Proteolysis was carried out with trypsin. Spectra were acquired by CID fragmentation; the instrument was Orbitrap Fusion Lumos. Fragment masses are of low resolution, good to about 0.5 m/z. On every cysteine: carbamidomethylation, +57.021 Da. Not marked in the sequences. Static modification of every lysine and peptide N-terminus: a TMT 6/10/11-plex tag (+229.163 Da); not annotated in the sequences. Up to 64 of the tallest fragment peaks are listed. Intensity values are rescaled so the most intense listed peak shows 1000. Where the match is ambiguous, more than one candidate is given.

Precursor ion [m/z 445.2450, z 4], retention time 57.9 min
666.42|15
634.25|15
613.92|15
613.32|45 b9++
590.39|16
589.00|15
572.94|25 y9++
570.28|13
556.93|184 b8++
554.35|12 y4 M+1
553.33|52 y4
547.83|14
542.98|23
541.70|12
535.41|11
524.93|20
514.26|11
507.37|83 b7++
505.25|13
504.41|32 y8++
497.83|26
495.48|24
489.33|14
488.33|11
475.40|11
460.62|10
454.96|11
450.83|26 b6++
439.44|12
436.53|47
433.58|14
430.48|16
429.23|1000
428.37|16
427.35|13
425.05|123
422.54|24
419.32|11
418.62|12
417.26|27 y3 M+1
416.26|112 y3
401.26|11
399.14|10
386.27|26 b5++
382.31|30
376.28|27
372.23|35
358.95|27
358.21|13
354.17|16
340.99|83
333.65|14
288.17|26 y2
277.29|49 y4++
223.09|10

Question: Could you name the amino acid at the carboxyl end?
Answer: R, arginine.

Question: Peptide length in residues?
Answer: It has 13 residues.

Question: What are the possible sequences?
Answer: GAM(ox)EHELVLHQLR, near certain, 99%

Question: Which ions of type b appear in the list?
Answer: b5, b6, b7, b8 and b9.